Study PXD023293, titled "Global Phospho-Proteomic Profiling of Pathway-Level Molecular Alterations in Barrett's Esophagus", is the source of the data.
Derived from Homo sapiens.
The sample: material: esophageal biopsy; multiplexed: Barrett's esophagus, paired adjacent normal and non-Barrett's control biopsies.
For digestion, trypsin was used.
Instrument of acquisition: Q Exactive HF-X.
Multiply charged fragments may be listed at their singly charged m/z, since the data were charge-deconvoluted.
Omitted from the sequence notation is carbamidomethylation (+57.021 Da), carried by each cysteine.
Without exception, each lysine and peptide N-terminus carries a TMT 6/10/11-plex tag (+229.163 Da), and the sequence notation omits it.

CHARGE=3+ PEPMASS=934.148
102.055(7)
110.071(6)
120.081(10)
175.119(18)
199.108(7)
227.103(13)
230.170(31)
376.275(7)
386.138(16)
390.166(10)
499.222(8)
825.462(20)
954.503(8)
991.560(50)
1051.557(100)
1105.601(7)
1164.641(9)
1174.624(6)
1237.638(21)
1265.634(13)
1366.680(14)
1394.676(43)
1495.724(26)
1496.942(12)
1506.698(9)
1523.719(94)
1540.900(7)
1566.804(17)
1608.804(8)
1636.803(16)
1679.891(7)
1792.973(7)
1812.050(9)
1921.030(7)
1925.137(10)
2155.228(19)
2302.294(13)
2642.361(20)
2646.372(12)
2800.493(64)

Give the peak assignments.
{"y1 +R": 175.12, "y6": 825.46, "y7 +E": 954.50, "y8 +P": 1051.56, "y9 +I": 1164.64, "b6": 991.56, "b7 +N": 1105.60, "b8 +C": 1265.63, "b9 +E": 1394.68, "b10 +E": 1523.72, "b11 +L": 1636.80, "b10-NH3": 1506.70, "a8": 1237.64, "a9": 1366.68, "a10": 1495.72, "a11": 1608.80, "internal-PE-CO": 199.11, "internal-PE": 227.10, "internal-PEY": 390.17, "imm(E)": 102.06, "imm(F)": 120.08, "cleaved tag": 230.17}

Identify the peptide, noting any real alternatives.
RVFIMDNCEELIPEYLNFIR
Chance of being right: 0.99

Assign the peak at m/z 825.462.
The peak at m/z 825.462 is the ion y6, which here means the last 6 residues (YLNFIR), charge 1+.

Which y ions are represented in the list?
y1, y6, y7, y8 and y9.

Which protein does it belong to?
Heat shock protein HSP 90-alpha (HSP90AA1, P07900), residues 367 to 386.